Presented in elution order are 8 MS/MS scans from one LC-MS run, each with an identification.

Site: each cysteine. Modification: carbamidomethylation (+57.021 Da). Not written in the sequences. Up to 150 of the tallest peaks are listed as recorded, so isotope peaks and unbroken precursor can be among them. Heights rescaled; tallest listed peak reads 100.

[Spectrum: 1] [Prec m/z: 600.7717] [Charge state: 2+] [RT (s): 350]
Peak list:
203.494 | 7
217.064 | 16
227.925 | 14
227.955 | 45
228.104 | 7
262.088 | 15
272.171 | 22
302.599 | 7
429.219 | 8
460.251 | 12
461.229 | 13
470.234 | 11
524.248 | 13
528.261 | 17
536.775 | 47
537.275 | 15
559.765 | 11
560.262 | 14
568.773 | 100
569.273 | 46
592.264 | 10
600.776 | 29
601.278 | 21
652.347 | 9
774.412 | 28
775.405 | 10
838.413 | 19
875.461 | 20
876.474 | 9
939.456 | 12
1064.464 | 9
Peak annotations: 262.09 [b2], 460.25 [y4-CH4SO], 461.23 [y8-H2O++], 470.23 [y8++], 524.25 [y4], 568.77 [precursor-CH4SO++], 569.27 [precursor-CH4SO++ M+1], 592.26 [precursor-NH3++], 600.78 [precursor++], 601.28 [precursor++ M+1], 652.35 [y5], 774.41 [y7-CH4SO], 838.41 [y7], 875.46 [y8-CH4SO], 939.46 [y8]
Putative peptide: M[+15.9949]NTGEKTTM[+15.9949]R (prob. 0.90)
Monoisotopic mass: 1199.5275 Da
Precursor mass error: +1.2 ppm

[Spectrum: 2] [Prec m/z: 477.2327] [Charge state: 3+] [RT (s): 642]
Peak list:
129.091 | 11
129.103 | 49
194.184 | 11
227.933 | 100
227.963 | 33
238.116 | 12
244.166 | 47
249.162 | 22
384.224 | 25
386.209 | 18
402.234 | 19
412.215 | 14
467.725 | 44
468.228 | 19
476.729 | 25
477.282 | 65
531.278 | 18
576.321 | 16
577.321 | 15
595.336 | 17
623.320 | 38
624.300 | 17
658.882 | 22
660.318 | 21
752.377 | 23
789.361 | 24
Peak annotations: 129.10 [y1-H2O], 244.17 [y2], 384.22 [y4-H2O], 386.21 [b4], 402.23 [y4], 531.28 [y5], 623.32 [b7-H2O], 624.30 [b7-NH3], 660.32 [y6], 789.36 [y7]
Putative peptide: KAEGPGTEEEGTPK (prob. 0.90)
Monoisotopic mass: 1428.6733 Da
Precursor mass error: +2.1 ppm
Protein: Brain acid soluble protein 1 (Basp1, A0AAX6T1B8)
Organism: Heterocephalus glaber

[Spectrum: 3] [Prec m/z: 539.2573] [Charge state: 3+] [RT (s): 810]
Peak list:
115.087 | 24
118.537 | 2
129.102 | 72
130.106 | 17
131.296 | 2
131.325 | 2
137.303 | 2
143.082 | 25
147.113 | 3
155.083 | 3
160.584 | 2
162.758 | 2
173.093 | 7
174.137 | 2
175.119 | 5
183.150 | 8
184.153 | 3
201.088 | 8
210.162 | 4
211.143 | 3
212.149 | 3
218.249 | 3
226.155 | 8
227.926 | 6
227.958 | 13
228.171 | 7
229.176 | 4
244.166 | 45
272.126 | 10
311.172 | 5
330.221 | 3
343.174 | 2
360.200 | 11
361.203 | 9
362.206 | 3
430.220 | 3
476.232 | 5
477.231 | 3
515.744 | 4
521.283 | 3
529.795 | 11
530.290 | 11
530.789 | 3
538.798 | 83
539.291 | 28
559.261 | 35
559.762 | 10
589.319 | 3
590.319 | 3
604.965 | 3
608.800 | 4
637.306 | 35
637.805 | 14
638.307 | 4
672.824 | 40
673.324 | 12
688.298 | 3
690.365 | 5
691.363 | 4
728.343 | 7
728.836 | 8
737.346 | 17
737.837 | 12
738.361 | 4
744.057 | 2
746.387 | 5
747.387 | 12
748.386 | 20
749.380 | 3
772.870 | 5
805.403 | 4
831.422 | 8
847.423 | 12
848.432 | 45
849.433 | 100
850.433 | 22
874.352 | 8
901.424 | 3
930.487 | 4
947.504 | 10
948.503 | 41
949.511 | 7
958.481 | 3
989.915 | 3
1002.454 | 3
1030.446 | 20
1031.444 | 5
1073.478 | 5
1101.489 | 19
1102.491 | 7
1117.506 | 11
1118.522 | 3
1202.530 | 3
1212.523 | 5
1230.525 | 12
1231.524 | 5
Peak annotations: 115.09 [a2], 129.10 [y1-H2O], 130.11 [y1-H2O M+1], 143.08 [b2], 147.11 [y1], 226.16 [y2-H2O], 244.17 [y2], 272.13 [b3], 343.17 [internal EGR], 515.74 [y9++], 559.26 [y10++], 559.76 [y10++ M+1], 608.80 [y11++], 637.31 [y12++], 637.81 [y12++ M+1], 638.31 [y12++ M+2], 672.82 [y13++], 673.32 [y13++ M+1], 728.34 [y14-H2O++], 728.84 [y14-NH3++], 737.35 [y14++], 772.87 [y15++], 1117.51 [y10]
Putative peptide: AAEAGVSEGREEGEPK (prob. 0.99)
Monoisotopic mass: 1614.7485 Da
Precursor mass error: +0.9 ppm
Protein: Brain acid soluble protein 1 (Basp1, A0AAX6T1B8)
Organism: Heterocephalus glaber

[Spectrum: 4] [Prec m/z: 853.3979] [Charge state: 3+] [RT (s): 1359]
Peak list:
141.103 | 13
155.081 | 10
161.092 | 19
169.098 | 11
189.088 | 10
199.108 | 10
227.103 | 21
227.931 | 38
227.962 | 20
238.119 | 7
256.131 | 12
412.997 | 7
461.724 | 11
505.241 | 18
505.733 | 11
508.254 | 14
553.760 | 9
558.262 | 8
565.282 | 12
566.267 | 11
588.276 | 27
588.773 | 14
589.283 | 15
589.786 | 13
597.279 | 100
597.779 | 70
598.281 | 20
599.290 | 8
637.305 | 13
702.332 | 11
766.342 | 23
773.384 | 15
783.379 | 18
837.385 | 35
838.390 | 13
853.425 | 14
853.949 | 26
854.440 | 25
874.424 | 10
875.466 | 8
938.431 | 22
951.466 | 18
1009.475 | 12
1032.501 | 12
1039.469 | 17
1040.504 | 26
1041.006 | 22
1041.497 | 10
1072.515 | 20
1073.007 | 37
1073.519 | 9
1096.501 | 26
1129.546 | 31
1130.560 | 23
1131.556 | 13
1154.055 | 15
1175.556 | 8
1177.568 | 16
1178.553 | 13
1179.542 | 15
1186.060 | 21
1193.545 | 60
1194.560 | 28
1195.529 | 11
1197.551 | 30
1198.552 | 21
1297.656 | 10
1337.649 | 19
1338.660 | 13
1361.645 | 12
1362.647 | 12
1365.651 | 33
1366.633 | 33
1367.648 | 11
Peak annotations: 141.10 [internal PA-CO], 155.08 [internal PG], 161.09 [a2], 169.10 [internal PA], 189.09 [b2], 199.11 [internal PE-CO], 227.10 [internal PE], 238.12 [internal ASP-H2O], 256.13 [internal ASP], 508.25 [y4], 565.28 [y11-CH4SO++], 588.28 [y11-H2O++], 588.77 [y11-H2O++ M+1], 597.28 [y11++], 597.78 [y11++ M+1], 598.28 [y11++ M+2], 637.31 [y5], 766.34 [y6], 773.38 [y7-CH4SO], 837.39 [y7], 838.39 [y7 M+1], 938.43 [y8], 1032.50 [y10-CH4SO], 1039.47 [b9], 1072.52 [y20++], 1096.50 [y10], 1175.56 [y11-H2O], 1179.54 [b11-H2O], 1193.55 [y11], 1197.55 [b11], 1198.55 [b11 M+1], 1337.65 [a13], 1338.66 [a13 M+1], 1361.65 [y13], 1362.65 [y13 M+1], 1365.65 [b13]
Putative peptide: TSPEPQRENASPAPGTTAEEVM[+15.9949]SR (prob. 0.90)
Monoisotopic mass: 2557.1715 Da
Precursor mass error: +0.2 ppm

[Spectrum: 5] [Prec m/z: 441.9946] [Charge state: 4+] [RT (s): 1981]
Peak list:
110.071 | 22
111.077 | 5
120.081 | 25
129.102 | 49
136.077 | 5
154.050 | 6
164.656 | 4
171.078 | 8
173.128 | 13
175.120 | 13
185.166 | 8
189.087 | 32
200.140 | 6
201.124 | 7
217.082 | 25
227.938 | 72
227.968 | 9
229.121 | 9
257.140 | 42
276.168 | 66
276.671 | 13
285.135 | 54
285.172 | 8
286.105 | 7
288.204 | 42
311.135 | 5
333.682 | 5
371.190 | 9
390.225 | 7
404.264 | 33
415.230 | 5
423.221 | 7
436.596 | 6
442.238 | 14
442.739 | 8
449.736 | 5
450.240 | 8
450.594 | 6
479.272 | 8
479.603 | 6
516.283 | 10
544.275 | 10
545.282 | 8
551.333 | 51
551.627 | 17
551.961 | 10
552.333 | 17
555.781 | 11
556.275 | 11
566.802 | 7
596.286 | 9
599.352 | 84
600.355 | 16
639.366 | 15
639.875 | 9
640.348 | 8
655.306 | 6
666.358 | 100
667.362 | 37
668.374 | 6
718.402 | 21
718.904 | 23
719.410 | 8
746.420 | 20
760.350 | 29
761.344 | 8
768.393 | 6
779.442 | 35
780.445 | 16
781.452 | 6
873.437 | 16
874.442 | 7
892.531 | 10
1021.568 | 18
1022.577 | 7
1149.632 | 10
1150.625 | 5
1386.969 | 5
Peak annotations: 120.08 [immonium F], 173.13 [a2], 175.12 [y1], 201.12 [b2], 276.17 [y2], 333.68 [y5++], 390.23 [y6++], 404.26 [y3], 415.23 [internal SAKQ], 479.27 [y12+++], 479.60 [y12+++ M+1], 551.33 [y4], 552.33 [y4 M+1], 566.80 [y9-NH3++], 639.37 [y10++], 666.36 [y5], 667.36 [y5 M+1], 718.40 [y12++], 718.90 [y12++ M+1], 719.41 [y12++ M+2], 779.44 [y6], 780.45 [y6 M+1], 781.45 [y6 M+2], 873.44 [b8], 874.44 [b8 M+1], 892.53 [y7], 1021.57 [y8], 1022.58 [y8 M+1], 1149.63 [y9]
Putative peptide: ISESAKQELIDFKTR (prob. 0.99)
Monoisotopic mass: 1763.9418 Da
Precursor mass error: +4.3 ppm

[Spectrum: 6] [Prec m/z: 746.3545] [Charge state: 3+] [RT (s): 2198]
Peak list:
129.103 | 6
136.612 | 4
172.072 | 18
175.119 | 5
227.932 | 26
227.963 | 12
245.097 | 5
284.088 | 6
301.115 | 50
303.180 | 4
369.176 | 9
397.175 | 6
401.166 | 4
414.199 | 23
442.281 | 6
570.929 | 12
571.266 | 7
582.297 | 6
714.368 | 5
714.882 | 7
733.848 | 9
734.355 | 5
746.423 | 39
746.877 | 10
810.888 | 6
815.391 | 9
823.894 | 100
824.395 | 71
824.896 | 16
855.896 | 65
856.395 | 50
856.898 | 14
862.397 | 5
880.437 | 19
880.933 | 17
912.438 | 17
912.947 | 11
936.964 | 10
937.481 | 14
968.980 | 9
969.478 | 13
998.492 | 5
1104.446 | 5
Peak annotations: 172.07 [b2], 175.12 [y1], 245.10 [internal PM[+15.9949]], 284.09 [b3-NH3], 301.12 [b3], 303.18 [y2], 397.18 [b4-NH3], 414.20 [b4], 582.30 [y9++], 733.85 [y12++], 734.36 [y12++ M+1], 823.89 [y14-CH4SO++], 824.40 [y14-CH4SO++ M+1], 824.90 [y14-CH4SO++ M+2], 855.90 [y14++], 856.40 [y14++ M+1], 856.90 [y14++ M+2], 880.44 [y15-CH4SO++], 880.93 [y15-CH4SO++ M+1], 912.44 [y15++], 912.95 [y15++ M+1], 968.98 [y16++], 969.48 [y16++ M+1]
Putative peptide: NGEIIPM[+15.9949]SSEFTPETERQR (prob. 0.90)
Monoisotopic mass: 2236.0430 Da
Precursor mass error: -0.6 ppm

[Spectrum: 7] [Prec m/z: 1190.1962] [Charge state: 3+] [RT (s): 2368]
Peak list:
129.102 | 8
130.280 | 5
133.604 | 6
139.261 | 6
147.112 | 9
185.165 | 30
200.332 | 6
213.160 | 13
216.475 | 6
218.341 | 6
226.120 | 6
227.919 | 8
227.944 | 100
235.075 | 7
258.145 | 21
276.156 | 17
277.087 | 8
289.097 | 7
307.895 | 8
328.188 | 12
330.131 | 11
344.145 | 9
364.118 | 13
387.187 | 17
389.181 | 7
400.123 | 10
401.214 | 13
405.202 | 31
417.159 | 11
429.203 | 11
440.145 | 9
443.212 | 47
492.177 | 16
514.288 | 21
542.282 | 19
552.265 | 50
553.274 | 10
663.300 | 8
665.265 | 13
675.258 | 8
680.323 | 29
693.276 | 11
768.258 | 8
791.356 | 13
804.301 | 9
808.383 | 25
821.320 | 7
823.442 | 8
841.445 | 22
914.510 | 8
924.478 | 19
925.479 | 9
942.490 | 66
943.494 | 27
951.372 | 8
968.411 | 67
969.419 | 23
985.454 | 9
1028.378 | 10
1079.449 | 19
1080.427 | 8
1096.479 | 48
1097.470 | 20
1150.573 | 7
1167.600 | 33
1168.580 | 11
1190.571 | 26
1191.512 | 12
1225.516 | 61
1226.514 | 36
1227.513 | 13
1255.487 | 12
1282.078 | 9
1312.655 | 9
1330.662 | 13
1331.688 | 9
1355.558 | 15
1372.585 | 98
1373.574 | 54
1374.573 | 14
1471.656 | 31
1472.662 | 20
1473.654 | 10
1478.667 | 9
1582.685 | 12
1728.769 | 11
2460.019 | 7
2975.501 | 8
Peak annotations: 129.10 [y1-H2O], 147.11 [y1], 185.17 [a2], 213.16 [b2], 226.12 [internal PQ], 235.08 [internal SM[+15.9949]], 258.15 [y2-H2O], 276.16 [y2], 277.09 [internal M[+15.9949]E], 289.10 [internal QC], 328.19 [b3], 330.13 [internal DDV], 344.15 [internal LDD], 364.12 [internal M[+15.9949]ES], 387.19 [y3-H2O], 389.18 [internal PQY], 401.21 [internal GKNT], 405.20 [y3], 443.21 [b4], 492.18 [internal SM[+15.9949]EQ], 514.29 [a5], 542.28 [b5], 552.27 [y4], 663.30 [y5-NH3], 680.32 [y5], 791.36 [y6-NH3], 808.38 [y6], 823.44 [b8-H2O], 841.45 [b8], 924.48 [b9-H2O], 925.48 [b9-H2O M+1], 942.49 [b9], 943.49 [b9 M+1], 968.41 [y7], 969.42 [y7 M+1], 1079.45 [y8-NH3], 1096.48 [y8], 1150.57 [b11-NH3], 1167.60 [b11], 1225.52 [y9], 1226.51 [y9 M+1], 1227.51 [y9 M+2], 1312.66 [b12-H2O], 1330.66 [b12], 1355.56 [y10-NH3], 1372.59 [y10], 1471.66 [y11], 1472.66 [y11 M+1], 1473.65 [y11 M+2], 1582.69 [b26++], 1728.77 [y13]
Putative peptide: VLDDVGKNTPQYM[+15.9949]ESM[+15.9949]EQVFEQCQQFEEK (prob. 0.99)
Monoisotopic mass: 3567.5480 Da
Precursor mass error: +5.3 ppm

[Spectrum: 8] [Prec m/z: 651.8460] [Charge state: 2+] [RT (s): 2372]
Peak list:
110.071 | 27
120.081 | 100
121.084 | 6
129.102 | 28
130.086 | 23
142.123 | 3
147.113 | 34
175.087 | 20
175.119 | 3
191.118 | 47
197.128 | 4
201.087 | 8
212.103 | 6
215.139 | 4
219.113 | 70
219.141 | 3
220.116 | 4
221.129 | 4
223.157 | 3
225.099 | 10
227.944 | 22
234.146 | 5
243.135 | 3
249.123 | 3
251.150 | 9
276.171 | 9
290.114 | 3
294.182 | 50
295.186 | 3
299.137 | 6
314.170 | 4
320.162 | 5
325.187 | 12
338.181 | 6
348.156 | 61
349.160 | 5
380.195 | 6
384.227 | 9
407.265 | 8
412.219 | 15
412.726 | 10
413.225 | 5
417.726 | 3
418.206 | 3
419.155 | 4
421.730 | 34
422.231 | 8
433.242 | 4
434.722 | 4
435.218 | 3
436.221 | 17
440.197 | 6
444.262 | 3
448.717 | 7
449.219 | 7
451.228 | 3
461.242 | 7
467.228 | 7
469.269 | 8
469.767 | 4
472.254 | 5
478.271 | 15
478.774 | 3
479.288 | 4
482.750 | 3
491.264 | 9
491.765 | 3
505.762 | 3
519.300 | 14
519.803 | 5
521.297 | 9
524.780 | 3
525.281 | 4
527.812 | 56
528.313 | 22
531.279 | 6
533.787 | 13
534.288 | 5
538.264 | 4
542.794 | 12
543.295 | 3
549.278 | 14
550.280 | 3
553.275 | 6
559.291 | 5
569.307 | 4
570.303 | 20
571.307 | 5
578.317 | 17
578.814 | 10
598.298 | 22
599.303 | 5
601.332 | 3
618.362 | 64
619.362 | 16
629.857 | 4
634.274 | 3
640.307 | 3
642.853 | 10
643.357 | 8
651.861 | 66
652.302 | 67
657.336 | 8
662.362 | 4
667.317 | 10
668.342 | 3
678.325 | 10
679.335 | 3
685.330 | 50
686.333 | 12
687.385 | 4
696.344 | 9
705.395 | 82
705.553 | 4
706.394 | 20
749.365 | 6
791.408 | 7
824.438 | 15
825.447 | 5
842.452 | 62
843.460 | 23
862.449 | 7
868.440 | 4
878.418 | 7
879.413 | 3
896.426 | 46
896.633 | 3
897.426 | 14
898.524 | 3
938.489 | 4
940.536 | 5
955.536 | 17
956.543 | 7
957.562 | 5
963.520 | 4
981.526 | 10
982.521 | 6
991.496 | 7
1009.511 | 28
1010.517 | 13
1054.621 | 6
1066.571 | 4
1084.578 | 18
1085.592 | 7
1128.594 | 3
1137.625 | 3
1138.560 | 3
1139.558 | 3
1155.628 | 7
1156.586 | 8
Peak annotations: 110.07 [immonium H], 120.08 [immonium F], 121.08 [immonium F M+1], 129.10 [y1-H2O], 130.09 [y1-NH3], 147.11 [y1], 191.12 [a2], 201.09 [internal AE], 212.10 [internal PN], 215.14 [internal EL-CO], 219.11 [b2], 220.12 [b2 M+1], 223.16 [internal LH-CO], 225.10 [internal HS], 243.14 [internal EL], 251.15 [internal LH], 276.17 [y2-H2O], 294.18 [y2], 295.19 [y2 M+1], 299.14 [internal SPN], 314.17 [internal AEL], 320.16 [a3], 325.19 [internal PNI], 338.18 [internal LHS], 348.16 [b3], 349.16 [b3 M+1], 380.20 [internal ELH], 407.27 [y3], 412.22 [internal SPNI], 412.73 [y7-H2O++], 413.23 [y7-H2O++ M+1], 421.73 [y7++], 422.23 [y7++ M+1], 433.24 [a4], 448.72 [b8++], 449.22 [b8++ M+1], 451.23 [internal AELH], 461.24 [b4], 467.23 [internal ELHS], 469.27 [y8-H2O++], 469.77 [y8-H2O++ M+1], 472.25 [internal PNIF], 478.27 [y8++], 478.77 [y8++ M+1], 533.79 [y9-H2O++], 534.29 [y9-H2O++ M+1], 542.79 [y9++], 543.30 [y9++ M+1], 569.31 [y10-H2O++], 570.30 [a5], 571.31 [a5 M+1], 578.32 [y10++], 578.81 [y10++ M+1], 598.30 [b5], 599.30 [b5 M+1], 601.33 [y5-NH3], 618.36 [y5], 619.36 [y5 M+1], 657.34 [a6], 667.32 [b6-H2O], 685.33 [b6], 686.33 [b6 M+1], 687.39 [y6-H2O], 705.40 [y6], 706.39 [y6 M+1], 824.44 [y7-H2O], 825.45 [y7-H2O M+1], 842.45 [y7], 843.46 [y7 M+1], 878.42 [b8-H2O], 896.43 [b8], 897.43 [b8 M+1], 955.54 [y8], 956.54 [y8 M+1], 991.50 [b9-H2O], 1009.51 [b9], 1010.52 [b9 M+1], 1066.57 [y9-H2O], 1084.58 [y9], 1138.56 [b10-H2O], 1139.56 [b10-H2O M+1], 1155.63 [y10], 1156.59 [b10]
Putative peptide: FAELHSPNIFK (prob. 0.99)
Monoisotopic mass: 1301.6768 Da
Precursor mass error: +0.5 ppm

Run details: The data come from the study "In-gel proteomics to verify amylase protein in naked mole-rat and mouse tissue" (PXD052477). Organisms in this study: Mus musculus and Heterocephalus glaber. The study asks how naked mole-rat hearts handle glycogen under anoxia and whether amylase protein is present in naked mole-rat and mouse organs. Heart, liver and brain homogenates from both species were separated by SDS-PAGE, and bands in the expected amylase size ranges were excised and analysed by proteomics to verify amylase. Sample details: extract: in-gel tryptic digest. Protein cleavage by trypsin. Measured on Orbitrap Exploris 480 (HCD).